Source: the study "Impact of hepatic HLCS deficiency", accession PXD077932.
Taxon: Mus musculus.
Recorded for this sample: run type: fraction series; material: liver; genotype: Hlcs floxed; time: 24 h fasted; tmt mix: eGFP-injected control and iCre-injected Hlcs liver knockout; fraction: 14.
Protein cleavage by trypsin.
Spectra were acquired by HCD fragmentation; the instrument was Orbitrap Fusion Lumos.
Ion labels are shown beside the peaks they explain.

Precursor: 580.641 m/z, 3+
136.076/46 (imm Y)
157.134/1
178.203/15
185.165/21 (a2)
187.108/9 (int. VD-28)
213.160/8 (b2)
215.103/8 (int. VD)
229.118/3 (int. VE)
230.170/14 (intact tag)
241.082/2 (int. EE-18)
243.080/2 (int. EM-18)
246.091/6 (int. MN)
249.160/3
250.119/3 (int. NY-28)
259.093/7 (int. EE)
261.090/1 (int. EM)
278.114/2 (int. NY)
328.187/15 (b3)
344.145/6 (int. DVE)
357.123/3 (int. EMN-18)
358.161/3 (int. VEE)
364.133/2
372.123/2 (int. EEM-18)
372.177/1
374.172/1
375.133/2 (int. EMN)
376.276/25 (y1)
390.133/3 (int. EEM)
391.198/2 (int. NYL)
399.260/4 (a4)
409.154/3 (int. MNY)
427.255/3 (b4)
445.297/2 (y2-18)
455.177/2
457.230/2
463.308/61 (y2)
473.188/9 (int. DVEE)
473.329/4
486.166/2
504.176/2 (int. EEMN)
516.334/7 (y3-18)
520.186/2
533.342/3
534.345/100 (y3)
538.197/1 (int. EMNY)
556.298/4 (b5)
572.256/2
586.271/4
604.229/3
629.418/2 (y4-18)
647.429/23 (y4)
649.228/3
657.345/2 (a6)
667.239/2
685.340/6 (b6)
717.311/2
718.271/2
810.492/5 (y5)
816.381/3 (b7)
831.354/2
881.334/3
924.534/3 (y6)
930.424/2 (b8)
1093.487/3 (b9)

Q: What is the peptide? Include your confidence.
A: LVDVEEMNYLASK[TMT6plex] (prob. 99%)